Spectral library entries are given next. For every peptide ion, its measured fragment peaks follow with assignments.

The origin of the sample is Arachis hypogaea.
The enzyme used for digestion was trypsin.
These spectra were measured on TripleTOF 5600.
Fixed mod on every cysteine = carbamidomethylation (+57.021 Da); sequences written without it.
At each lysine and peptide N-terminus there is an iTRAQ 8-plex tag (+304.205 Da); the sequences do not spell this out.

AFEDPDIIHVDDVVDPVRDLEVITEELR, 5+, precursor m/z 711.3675
2694.371 | 0.09 [b21]
2348.237 | 0.08 [y20]
1671.818 | 0.12 [b12]
1568.860 | 0.42 [y13]
1342.706 | 0.09 [b9]
1253.638 | 0.07
1205.673 | 0.08
1205.643 | 0.12 [b8]
1092.580 | 0.14
1092.535 | 0.11 [b7]
979.509 | 0.10
979.472 | 0.43 [b6]
809.466 | 0.07
809.443 | 0.06
784.962 | 0.13
781.460 | 0.07
780.345 | 0.08
768.409 | 0.08
767.394 | 0.64 [b4]
760.436 | 0.13
760.400 | 0.10
682.399 | 0.21
682.378 | 0.10
652.379 | 0.06
652.353 | 0.13 [b3]
647.341 | 1.00 [y5]
581.342 | 0.06 [int(PVRDL)]
576.313 | 0.08 [int(PDIIH)]
553.348 | 0.06
546.292 | 0.23 [y4]
523.321 | 0.17 [b2]
523.303 | 0.10
495.313 | 0.07
468.272 | 0.06
468.253 | 0.12
467.188 | 0.18 [int(HVDD)]
451.234 | 0.09
417.244 | 0.19 [y3]
376.245 | 0.67 [b1]
360.142 | 0.11 [int(TEE)]
330.129 | 0.06 [int(VDD)]
328.110 | 0.09
326.167 | 0.17
305.206 | 0.09
304.228 | 0.07
288.202 | 0.37 [y2]
277.118 | 0.06 [int(FE)]
271.175 | 0.11 [y2-NH3]
251.144 | 0.08
237.131 | 0.11
231.094 | 0.13
215.135 | 0.08
213.083 | 0.31
209.135 | 0.14
203.097 | 0.07
201.177 | 0.07
197.128 | 0.10 [int(PV)]
185.089 | 0.08
175.114 | 0.26
169.130 | 0.06
158.087 | 0.10
145.101 | 0.08
143.098 | 0.06
110.067 | 0.33
ID confidence: 0.99

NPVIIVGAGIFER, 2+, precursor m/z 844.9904
1692.798 | 0.05
1690.073 | 0.11
1689.017 | 1.00
1672.017 | 0.03
1671.956 | 0.02
1385.871 | 0.04 [b11]
1385.780 | 0.02
1384.849 | 0.08
1384.809 | 0.17
1282.698 | 0.02
1282.659 | 0.02
1271.820 | 0.03
1271.748 | 0.10
1270.835 | 0.07
1270.774 | 0.41 [y12]
1173.702 | 0.02 [y11]
1153.632 | 0.02
1153.611 | 0.02
1109.549 | 0.02
1075.648 | 0.02
1074.668 | 0.04
1074.622 | 0.04 [y10]
1040.559 | 0.03
1040.532 | 0.06
1040.514 | 0.04
1040.502 | 0.01
963.498 | 0.02
962.476 | 0.03
961.547 | 0.07 [y9]
961.524 | 0.02
877.477 | 0.06
877.451 | 0.02
848.481 | 0.05
848.449 | 0.02 [y8]
833.433 | 0.06
763.407 | 0.02
749.401 | 0.05 [y7]
728.475 | 0.02 [b4]
673.418 | 0.04
673.387 | 0.02
621.349 | 0.01
616.360 | 0.01
615.377 | 0.02 [b3]
602.367 | 0.07
602.339 | 0.02
584.229 | 0.02
545.332 | 0.02
446.273 | 0.05
419.252 | 0.36 [b1]
418.295 | 0.03
418.252 | 0.03
391.253 | 0.03 [a1]
310.210 | 0.02 [int(PVI)]
305.206 | 0.02
277.112 | 0.01
262.149 | 0.02
219.189 | 0.03
201.177 | 0.03
175.115 | 0.05
159.088 | 0.06
147.105 | 0.02
145.103 | 0.03
143.098 | 0.02
136.071 | 0.04
ID confidence: 0.99

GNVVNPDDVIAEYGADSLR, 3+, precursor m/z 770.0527
1214.626 | 0.17 [b9]
1116.547 | 0.09
1115.578 | 0.59 [b8]
1115.527 | 0.13
1094.591 | 0.11
1094.566 | 0.12
1094.542 | 0.26 [y10]
981.523 | 0.10
981.494 | 0.30
981.467 | 0.78 [y9]
910.423 | 0.45 [y8]
910.394 | 0.17
788.491 | 0.17
788.454 | 1.00 [b5]
788.420 | 0.30
782.399 | 0.23
781.399 | 0.20
781.377 | 0.26 [y7]
674.416 | 0.67 [b4]
620.323 | 0.09
619.347 | 0.11
618.328 | 0.40 [y6]
618.300 | 0.11
576.335 | 0.09
575.345 | 0.85 [b3]
561.294 | 0.10 [y5]
547.362 | 0.18
547.332 | 0.23
490.270 | 0.13 [y4]
476.277 | 0.78 [b2]
451.318 | 0.27
448.290 | 0.11 [a2]
442.277 | 0.11
442.157 | 0.25 [int(NPDD)]
418.294 | 0.13
404.280 | 0.10
399.184 | 0.14
375.235 | 0.65 [y3]
362.232 | 0.15 [b1]
328.114 | 0.97 [int(PDD)]
305.210 | 0.21 [tag ion]
284.126 | 0.16
272.174 | 0.17
255.151 | 0.09
255.083 | 0.17
219.194 | 0.22
219.185 | 0.12
214.108 | 0.10
213.085 | 0.20 [int(PD)]
203.183 | 0.10
201.178 | 0.27
201.121 | 0.10 [int(SL)]
200.142 | 0.10
175.117 | 0.38 [y1]
173.125 | 0.09
163.109 | 0.09
159.089 | 0.18
158.088 | 0.11
147.107 | 0.10
145.099 | 0.19
143.102 | 0.20
141.096 | 0.17
136.074 | 0.31 [immonium Y]
130.063 | 0.10
ID confidence: 0.99

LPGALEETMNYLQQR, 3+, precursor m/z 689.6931
1182.573 | 0.18 [y9]
1119.612 | 0.15
952.480 | 0.27 [y7]
950.529 | 0.14
885.547 | 0.12 [b6]
821.436 | 0.34 [y6]
819.441 | 0.13
756.500 | 0.16 [b5]
737.383 | 0.22
720.351 | 0.17
707.385 | 0.18 [y5]
695.363 | 0.12
643.429 | 0.14
643.394 | 0.34
632.408 | 0.12
602.358 | 0.12
597.291 | 0.12 [int(PGALEE)]
580.347 | 0.13
575.355 | 0.13
572.392 | 0.16
572.360 | 0.16 [b3]
564.408 | 0.19
547.314 | 0.13
533.320 | 0.29
532.352 | 0.11
468.243 | 0.23
455.219 | 0.12
451.326 | 0.35
451.309 | 0.28
447.289 | 0.14
435.263 | 0.12
434.249 | 0.16
431.236 | 0.24 [y3]
420.231 | 0.12
419.245 | 0.13
418.314 | 0.35
418.290 | 1.00 [b1]
417.298 | 0.13
404.288 | 0.17
396.200 | 0.13
390.296 | 0.20 [a1]
354.174 | 0.13
314.156 | 0.16
305.226 | 0.12
305.213 | 0.28 [tag ion]
304.226 | 0.16
303.180 | 0.19 [y2]
259.093 | 0.30
255.086 | 0.19
243.138 | 0.21
241.089 | 0.17
226.121 | 0.19 [int(PGA)]
219.192 | 0.30
203.183 | 0.19
201.179 | 0.45
201.120 | 0.19
175.118 | 0.37 [y1]
163.101 | 0.19
159.088 | 0.21
158.090 | 0.19 [y1-NH3]
147.109 | 0.27
145.100 | 0.20
141.097 | 0.17
136.073 | 0.48 [immonium Y]
ID confidence: 0.99